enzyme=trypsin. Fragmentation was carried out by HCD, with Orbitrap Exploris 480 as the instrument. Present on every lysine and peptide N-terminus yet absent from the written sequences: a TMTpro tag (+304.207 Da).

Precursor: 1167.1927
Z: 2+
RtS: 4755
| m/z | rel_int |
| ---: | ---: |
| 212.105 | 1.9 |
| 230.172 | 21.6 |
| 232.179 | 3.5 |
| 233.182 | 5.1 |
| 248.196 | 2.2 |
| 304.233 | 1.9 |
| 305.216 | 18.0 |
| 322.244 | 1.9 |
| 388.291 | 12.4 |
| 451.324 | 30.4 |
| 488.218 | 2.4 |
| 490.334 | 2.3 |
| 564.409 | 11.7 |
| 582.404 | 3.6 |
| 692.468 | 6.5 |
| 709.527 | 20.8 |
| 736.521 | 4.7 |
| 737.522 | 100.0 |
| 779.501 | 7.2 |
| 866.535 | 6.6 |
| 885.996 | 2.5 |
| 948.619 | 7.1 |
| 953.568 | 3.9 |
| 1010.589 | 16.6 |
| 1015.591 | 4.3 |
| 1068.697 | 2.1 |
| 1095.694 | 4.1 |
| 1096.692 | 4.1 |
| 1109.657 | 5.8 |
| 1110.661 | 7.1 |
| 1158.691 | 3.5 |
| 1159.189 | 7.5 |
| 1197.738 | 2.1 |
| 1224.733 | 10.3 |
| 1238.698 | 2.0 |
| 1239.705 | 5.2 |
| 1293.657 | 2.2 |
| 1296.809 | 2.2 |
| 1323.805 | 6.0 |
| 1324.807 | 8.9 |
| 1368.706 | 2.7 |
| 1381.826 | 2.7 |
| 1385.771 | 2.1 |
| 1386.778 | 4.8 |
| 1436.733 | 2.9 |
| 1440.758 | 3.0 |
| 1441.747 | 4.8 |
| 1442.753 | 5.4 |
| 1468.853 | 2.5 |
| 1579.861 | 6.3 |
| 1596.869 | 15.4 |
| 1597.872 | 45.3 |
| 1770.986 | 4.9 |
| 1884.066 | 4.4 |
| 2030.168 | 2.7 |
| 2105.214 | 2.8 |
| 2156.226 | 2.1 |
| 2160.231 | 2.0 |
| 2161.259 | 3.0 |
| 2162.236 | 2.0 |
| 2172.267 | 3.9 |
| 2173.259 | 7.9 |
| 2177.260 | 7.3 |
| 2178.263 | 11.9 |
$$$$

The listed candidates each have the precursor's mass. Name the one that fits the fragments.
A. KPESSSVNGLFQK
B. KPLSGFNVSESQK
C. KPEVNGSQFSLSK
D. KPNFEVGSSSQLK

Candidate D.

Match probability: 99%
Annotation: b1 (737.522) | y1 (451.324) | a1 (709.527) | intact tag (305.216) | y7 (1010.589) | y12 (1596.869) | y2 (564.409) | b5 (1224.733) | b6+i (1324.807) | precursor-NH3(2+)+i (1159.189) | y4 (779.501) | y8+i (1110.661) | b3 (948.619) | y5 (866.535) | y3 (692.468) | b6 (1323.805) | y8 (1109.657) | b4+i (1096.692) | b4 (1095.694) | y6 (953.568) | precursor-NH3(2+) (1158.691) | internal PNFE (488.218) | y10 (1385.771) | y9 (1238.698) | internal PN (212.105)